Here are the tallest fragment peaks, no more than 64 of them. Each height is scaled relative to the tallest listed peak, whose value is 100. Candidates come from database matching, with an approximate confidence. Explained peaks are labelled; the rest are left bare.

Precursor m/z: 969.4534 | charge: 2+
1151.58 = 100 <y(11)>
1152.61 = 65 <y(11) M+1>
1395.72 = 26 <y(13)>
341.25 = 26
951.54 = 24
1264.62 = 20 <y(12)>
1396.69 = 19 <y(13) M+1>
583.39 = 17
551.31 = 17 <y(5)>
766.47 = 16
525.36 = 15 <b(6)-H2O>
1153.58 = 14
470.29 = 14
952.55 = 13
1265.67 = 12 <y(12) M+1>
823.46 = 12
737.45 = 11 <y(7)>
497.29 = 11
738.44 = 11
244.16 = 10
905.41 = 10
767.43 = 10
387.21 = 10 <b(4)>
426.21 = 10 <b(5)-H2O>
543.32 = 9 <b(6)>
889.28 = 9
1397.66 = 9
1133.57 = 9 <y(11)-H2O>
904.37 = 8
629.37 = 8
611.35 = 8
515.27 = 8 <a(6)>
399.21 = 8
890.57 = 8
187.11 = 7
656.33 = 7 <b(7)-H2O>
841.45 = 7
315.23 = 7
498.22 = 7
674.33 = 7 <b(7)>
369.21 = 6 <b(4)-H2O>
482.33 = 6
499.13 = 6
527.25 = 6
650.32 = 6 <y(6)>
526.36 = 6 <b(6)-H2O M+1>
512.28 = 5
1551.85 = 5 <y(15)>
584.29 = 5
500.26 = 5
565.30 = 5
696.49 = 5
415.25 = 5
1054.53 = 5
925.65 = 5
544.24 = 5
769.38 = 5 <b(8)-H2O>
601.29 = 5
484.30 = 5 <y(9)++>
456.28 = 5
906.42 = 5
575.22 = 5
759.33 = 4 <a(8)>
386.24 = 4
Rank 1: EAGEGVMLPSTESVSTDTK [confident, 99%]
Modifications: none | Formula: C79H132N20O34S | Monoisotopic mass: 1936.8936 Da | Error: -0.7 ppm | Intensity explained: 51% | Bond coverage: 8 of 18 | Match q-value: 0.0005 | Order not shown by the fragments: E1-E4, G5-V6, P9-S10, T11-E12, S15-K19

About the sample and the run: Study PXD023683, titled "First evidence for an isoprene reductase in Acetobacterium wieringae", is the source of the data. Conditions of this sample: organism: enrichment culture (Acetobacterium wieringae and Comamonas sp.); material: cells; medium: H2/bicarbonate minimal medium; treatment: no isoprene; time: 10 days. Proteolytic enzyme: trypsin. Fragmentation was carried out by HCD, with Orbitrap Fusion Lumos as the instrument. Fragment m/z values are accurate only to about 0.5.